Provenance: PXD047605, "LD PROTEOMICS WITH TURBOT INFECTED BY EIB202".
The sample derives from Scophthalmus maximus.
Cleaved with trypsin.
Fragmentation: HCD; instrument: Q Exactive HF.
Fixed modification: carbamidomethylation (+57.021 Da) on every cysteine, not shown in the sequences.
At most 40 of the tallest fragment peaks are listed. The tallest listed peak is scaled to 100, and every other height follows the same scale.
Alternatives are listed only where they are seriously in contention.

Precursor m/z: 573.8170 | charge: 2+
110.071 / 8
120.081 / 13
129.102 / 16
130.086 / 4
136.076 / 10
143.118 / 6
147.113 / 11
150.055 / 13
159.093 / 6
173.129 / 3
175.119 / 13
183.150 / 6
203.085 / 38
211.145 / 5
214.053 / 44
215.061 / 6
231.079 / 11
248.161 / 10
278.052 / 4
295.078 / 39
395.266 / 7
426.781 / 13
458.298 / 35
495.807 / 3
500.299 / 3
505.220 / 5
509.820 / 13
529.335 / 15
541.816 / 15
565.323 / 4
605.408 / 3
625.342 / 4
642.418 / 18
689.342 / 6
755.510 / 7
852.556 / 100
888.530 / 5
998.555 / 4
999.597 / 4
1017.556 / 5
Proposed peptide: M[+15.9949]M[+15.9949]PLLAPLTK (99%)
PTMs: oxidation on M1 and oxidation on M2
Elemental formula: C51H91N11O14S2
Calculated monoisotopic mass: 1145.6188 Da
Precursor error: +0.5 ppm
Intensity explained: 62%
Bond coverage: 8 of 9
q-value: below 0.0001
Residues whose order the peaks leave open: P7-L8
Annotated peaks:
* 129.102 = y1-H2O
* 130.086 = y1-NH3
* 147.113 = y1
* 183.150 = int(PL-CO)
* 211.145 = int(PL)
* 231.079 = b2-CH4SO
* 248.161 = y2
* 295.078 = b2
* 395.266 = int(PLLA)
* 426.781 = y8++
* 458.298 = y4
* 500.299 = y9++
* 505.220 = b4
* 529.335 = y5
* 541.816 = prec-CH4SO++
* 625.342 = b6-CH4SO
* 642.418 = y6
* 689.342 = b6
* 755.510 = y7
* 852.556 = y8
* 999.597 = y9